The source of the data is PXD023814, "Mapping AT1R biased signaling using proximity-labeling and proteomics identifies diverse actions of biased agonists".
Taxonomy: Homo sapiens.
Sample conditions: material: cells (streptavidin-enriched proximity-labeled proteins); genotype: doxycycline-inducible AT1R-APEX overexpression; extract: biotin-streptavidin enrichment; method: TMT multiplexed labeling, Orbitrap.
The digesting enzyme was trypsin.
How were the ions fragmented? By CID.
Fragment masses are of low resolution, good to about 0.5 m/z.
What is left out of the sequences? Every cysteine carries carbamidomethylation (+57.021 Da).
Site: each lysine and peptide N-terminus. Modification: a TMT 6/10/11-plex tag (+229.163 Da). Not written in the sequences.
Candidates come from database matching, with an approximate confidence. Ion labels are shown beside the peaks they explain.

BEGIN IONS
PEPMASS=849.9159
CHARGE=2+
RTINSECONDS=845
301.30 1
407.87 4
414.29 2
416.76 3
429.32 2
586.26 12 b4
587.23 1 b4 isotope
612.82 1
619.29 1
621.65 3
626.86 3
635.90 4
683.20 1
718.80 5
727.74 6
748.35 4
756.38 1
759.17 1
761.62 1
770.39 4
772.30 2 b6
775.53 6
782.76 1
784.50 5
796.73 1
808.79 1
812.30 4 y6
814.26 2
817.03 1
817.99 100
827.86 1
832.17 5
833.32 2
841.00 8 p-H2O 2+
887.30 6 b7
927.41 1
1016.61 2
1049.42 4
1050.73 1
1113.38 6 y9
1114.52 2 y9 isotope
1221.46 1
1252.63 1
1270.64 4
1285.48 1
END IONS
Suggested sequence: AIGDGEDEM[+15.9949]LFTR [confident, 99%]
Modifications: oxidation on M9 | Elemental formula: C69[13C]4H116N17[15N]O26S | Precursor mass error: +2.3 ppm | Backbone bonds with an ion: 3 of 12 | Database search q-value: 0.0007 | From protein: Insulin receptor substrate 4 (IRS4, O14654) | Position in protein: 385-397 | Order not fixed by the main ion series: A1-D4, G5-E6, E8-R13